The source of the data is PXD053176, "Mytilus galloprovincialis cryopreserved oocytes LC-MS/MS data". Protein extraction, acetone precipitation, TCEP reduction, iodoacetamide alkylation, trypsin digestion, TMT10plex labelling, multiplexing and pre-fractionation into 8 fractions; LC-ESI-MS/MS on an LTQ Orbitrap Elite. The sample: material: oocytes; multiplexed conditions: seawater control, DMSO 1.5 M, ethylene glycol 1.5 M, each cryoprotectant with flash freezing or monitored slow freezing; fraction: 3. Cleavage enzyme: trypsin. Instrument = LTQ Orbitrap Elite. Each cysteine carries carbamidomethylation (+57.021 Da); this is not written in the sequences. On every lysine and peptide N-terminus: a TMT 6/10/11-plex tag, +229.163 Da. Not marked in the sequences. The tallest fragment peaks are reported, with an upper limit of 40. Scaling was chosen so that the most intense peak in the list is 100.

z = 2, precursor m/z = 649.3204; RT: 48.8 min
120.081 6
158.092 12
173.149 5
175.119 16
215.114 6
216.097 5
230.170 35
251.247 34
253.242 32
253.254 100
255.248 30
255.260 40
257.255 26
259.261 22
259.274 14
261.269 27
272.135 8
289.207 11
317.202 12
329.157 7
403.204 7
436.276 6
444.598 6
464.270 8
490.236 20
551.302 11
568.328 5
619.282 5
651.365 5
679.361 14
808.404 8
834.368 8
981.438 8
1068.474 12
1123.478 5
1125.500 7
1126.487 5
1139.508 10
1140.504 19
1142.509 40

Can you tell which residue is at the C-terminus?
R (arginine).

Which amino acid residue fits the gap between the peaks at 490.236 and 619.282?
The gap equals 129.046 and corresponds to glutamate (E), which has a residue mass of 129.043.

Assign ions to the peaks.
175.119 y1 +R
403.204 y5
490.236 y6 +S
619.282 y7 +E
834.368 y9 +SQ
981.438 y10 +F
317.202 b1 +S
464.270 b2 +F
551.302 b3 +S
679.361 b4 +Q
808.404 b5 +E
158.092 y1-NH3
215.114 y2-NH3
272.135 y3-NH3
329.157 y4-NH3
289.207 a1
436.276 a2
651.365 a4
120.081 immonium F
230.170 cleaved tag

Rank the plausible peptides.
SFSQESGGGGR (prob. 99%)

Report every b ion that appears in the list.
b1, b2, b3, b4 and b5.

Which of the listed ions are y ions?
y1, y5, y6, y7, y9 and y10.

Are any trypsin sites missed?
No missed sites.